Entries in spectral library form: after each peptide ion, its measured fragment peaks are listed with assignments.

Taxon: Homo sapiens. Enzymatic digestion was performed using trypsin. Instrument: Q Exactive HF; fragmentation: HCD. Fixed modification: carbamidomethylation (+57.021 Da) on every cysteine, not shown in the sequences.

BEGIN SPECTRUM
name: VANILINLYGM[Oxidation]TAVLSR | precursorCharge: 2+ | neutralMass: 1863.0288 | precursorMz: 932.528
Ion m/z | RelativeIntensity [%] | Annotation
129.103 | 20 | 
133.061 | 23 | 
136.077 | 28 | imm(Y)
143.119 | 48 | a(2)+
147.113 | 18 | 
159.094 | 33 | 
175.120 | 46 | y(1)+
200.140 | 22 | 
212.104 | 30 | 
214.157 | 16 | 
215.140 | 20 | 
228.135 | 23 | 
230.113 | 19 | 
242.151 | 29 | 
254.150 | 51 | 
279.134 | 52 | 
285.158 | 45 | b(3)+
299.172 | 16 | 
340.165 | 21 | 
341.226 | 16 | 
370.244 | 18 | a(4)+
371.192 | 60 | 
375.236 | 21 | y(3)+
398.240 | 27 | b(4)+
470.261 | 31 | 
584.312 | 37 | 
698.425 | 60 | 
769.413 | 27 | 
769.906 | 18 | 
786.445 | 27 | y(8)-CH4SO+
807.422 | 15 | 
807.909 | 18 | 
818.961 | 27 | 
819.416 | 31 | 
819.935 | 16 | 
850.443 | 30 | y(8)+
875.971 | 67 | 
876.455 | 100 | 
876.927 | 63 | 
911.141 | 36 | 
911.455 | 20 | 
924.512 | 16 | 
947.495 | 16 | 
949.519 | 30 | y(9)-CH4SO+
955.497 | 31 | 
961.496 | 18 | 
968.999 | 52 | 
969.501 | 87 | 
1012.541 | 15 | 
1013.525 | 43 | y(9)+
1025.533 | 35 | 
1089.554 | 19 | 
1090.064 | 32 | 
1126.597 | 17 | y(10)+
1176.663 | 47 | 
1177.623 | 22 | 
1184.690 | 80 | 
1185.658 | 15 | 
1240.648 | 35 | y(11)+
1289.708 | 24 | 
1353.718 | 28 | y(12)+
1397.793 | 16 | 
1402.785 | 17 | 
1466.775 | 18 | y(13)+
END SPECTRUM
How sure: 99%

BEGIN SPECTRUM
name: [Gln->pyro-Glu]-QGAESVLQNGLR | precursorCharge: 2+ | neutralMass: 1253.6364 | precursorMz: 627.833
Ion m/z | RelativeIntensity [%] | Annotation
87.057 | 11 | imm(N)
101.072 | 12 | imm(Q)
102.055 | 20 | imm(E)
110.072 | 12 | 
120.082 | 78 | 
129.103 | 13 | 
130.086 | 9 | 
136.077 | 45 | 
143.119 | 31 | 
147.113 | 11 | 
157.133 | 23 | 
171.112 | 10 | 
173.129 | 12 | 
175.120 | 42 | y(1)+
185.130 | 9 | 
201.088 | 16 | 
201.125 | 11 | 
212.102 | 11 | a(3)+
235.108 | 13 | 
240.096 | 12 | 
249.162 | 68 | 
255.146 | 10 | 
263.099 | 24 | 
271.140 | 14 | 
272.172 | 17 | 
277.155 | 48 | 
286.142 | 9 | 
288.205 | 89 | y(2)+
320.124 | 46 | 
369.143 | 14 | b(4)+
387.200 | 15 | 
405.212 | 19 | 
416.224 | 17 | 
438.163 | 21 | b(5)-H2O+
459.264 | 16 | 
500.279 | 9 | 
502.265 | 10 | 
531.248 | 9 | 
537.228 | 11 | b(6)-H2O+
580.318 | 11 | 
587.330 | 24 | y(5)+
597.338 | 100 | 
598.326 | 14 | 
645.305 | 10 | 
646.331 | 43 | 
673.824 | 10 | 
674.325 | 13 | 
700.417 | 49 | y(6)+
701.405 | 18 | 
710.337 | 40 | 
711.350 | 10 | 
716.332 | 9 | 
723.363 | 9 | 
759.417 | 47 | 
799.483 | 10 | y(7)+
800.460 | 13 | 
823.413 | 38 | 
857.488 | 15 | 
881.484 | 51 | 
882.477 | 10 | 
886.508 | 16 | y(8)+
929.513 | 13 | 
980.556 | 45 | 
981.538 | 12 | 
END SPECTRUM
How sure: 99%

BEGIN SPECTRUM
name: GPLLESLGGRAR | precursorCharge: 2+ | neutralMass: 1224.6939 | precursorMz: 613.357
Ion m/z | RelativeIntensity [%] | Annotation
86.097 | 100 | imm(L/I)
89.060 | 3 | 
99.093 | 3 | 
101.072 | 3 | 
102.056 | 5 | imm(E)
104.071 | 3 | 
110.072 | 3 | 
120.082 | 13 | 
122.082 | 4 | 
127.087 | 12 | a(2)+
129.103 | 5 | 
133.086 | 4 | 
136.076 | 9 | 
143.119 | 3 | 
147.112 | 4 | 
155.082 | 36 | b(2)+
159.092 | 3 | 
175.120 | 15 | y(1)+
183.151 | 2 | 
187.145 | 17 | 
197.129 | 4 | 
199.181 | 6 | 
201.124 | 4 | int. SL
212.105 | 2 | 
215.141 | 10 | 
219.174 | 4 | 
227.177 | 4 | 
229.120 | 2 | 
240.172 | 18 | a(3)+
243.135 | 11 | 
252.134 | 9 | 
268.167 | 50 | b(3)+
288.205 | 18 | 
301.524 | 6 | 
345.107 | 3 | 
353.255 | 4 | a(4)+
355.068 | 2 | 
356.069 | 3 | 
356.221 | 5 | 
357.071 | 5 | 
358.069 | 5 | 
369.226 | 3 | 
381.251 | 15 | b(4)+
417.249 | 9 | 
429.216 | 3 | 
474.327 | 4 | 
497.262 | 3 | 
510.302 | 8 | b(5)+
516.297 | 3 | y(5)+
559.251 | 2 | 
586.316 | 2 | 
603.328 | 27 | 
629.381 | 3 | y(6)+
667.363 | 2 | 
695.413 | 2 | 
716.411 | 29 | y(7)+
827.440 | 4 | y(8)-H2O+
845.080 | 2 | 
845.453 | 52 | y(8)+
847.475 | 3 | 
958.539 | 26 | y(9)+
966.525 | 3 | 
1052.596 | 3 | 
1071.611 | 5 | y(10)+
END SPECTRUM
How sure: 90%

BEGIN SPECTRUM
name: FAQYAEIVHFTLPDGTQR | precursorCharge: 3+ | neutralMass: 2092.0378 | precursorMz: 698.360
Ion m/z | RelativeIntensity [%] | Annotation
147.113 | 18 | 
169.134 | 14 | 
175.121 | 26 | y(1)+
185.128 | 12 | 
191.119 | 62 | a(2)+
200.103 | 14 | int. AQ
201.125 | 23 | 
215.140 | 15 | int. TL
219.114 | 33 | b(2)+
228.136 | 15 | 
229.118 | 35 | 
235.110 | 12 | int. YA
243.134 | 16 | int. EI
272.172 | 19 | 
285.139 | 14 | int. HF
301.532 | 12 | 
337.168 | 15 | y(6)++
347.169 | 29 | b(3)+
364.148 | 19 | 
461.248 | 77 | y(4)+
475.185 | 12 | 
477.235 | 12 | int. YAEI
576.279 | 15 | y(5)+
577.283 | 15 | y(10)-H2O++
586.304 | 38 | y(10)++
587.290 | 16 | 
673.329 | 100 | y(6)+
675.367 | 13 | 
692.369 | 17 | y(12)++
713.377 | 14 | 
727.394 | 17 | 
739.392 | 13 | 
756.883 | 13 | y(13)++
757.397 | 13 | 
773.425 | 12 | 
786.418 | 28 | y(7)+
787.402 | 12 | 
792.425 | 26 | y(14)++
792.912 | 21 | 
840.498 | 30 | 
841.473 | 22 | 
851.453 | 16 | 
852.466 | 12 | 
861.463 | 16 | 
873.957 | 36 | y(15)++
874.447 | 36 | 
887.468 | 69 | y(8)+
902.461 | 16 | 
929.518 | 29 | 
929.904 | 27 | 
930.445 | 15 | 
939.581 | 23 | 
940.538 | 17 | 
949.517 | 13 | 
1009.525 | 12 | 
1010.533 | 23 | 
1034.526 | 70 | y(9)+
1067.611 | 15 | 
1105.605 | 13 | 
1139.557 | 14 | 
1171.598 | 62 | y(10)+
1172.570 | 37 | 
1270.680 | 27 | y(11)+
1271.642 | 15 | 
END SPECTRUM
How sure: 99%